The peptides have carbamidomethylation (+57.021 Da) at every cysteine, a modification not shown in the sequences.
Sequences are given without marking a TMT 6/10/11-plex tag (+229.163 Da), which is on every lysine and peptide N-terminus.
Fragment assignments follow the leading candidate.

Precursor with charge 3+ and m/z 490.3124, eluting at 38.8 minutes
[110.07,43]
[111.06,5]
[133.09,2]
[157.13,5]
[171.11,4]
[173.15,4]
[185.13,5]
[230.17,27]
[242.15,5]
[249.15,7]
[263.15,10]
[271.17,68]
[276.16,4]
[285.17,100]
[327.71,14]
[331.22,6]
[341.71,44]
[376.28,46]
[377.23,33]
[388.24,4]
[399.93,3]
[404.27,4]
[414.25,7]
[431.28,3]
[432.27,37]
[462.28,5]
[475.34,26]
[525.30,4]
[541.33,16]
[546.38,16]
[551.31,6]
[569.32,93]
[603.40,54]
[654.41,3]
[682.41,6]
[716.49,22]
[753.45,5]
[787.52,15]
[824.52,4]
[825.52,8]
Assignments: y1 376.28 | y2 475.34 | y3 546.38 | y4 603.40 | y5 716.49 | y6 787.52 | b1 331.22 | b2 432.27 | b3 569.32 | b3(2+) 285.17 | b4 682.41 | b4(2+) 341.71 | b5 753.45 | b5(2+) 377.23 | b7(2+) 462.28 | b2-H2O 414.25 | b3-H2O 551.31 | b3-H2O(2+) 276.16 | a2 404.27 | a3 541.33 | a4 654.41 | internal LA-CO 157.13 | internal LG 171.11 | internal LA 185.13 | internal ALG 242.15 | imm H 110.07 | whole tag 230.17
Shortlist:
1. TTHLALGAVK (confidence 0.99)
Molecular formula: C61[13C]8H119N15[15N]2O17
Calculated mass: 1467.9179 Da
Mass error: -1.7 ppm
Share of listed intensity explained: 82%
Backbone bonds with an ion: 9 of 9

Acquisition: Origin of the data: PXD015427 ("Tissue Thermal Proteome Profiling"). The sample under study is from Rattus norvegicus. Digestion protease: trypsin. The peptide ions were fragmented by HCD; the mass spectrometer was Q Exactive.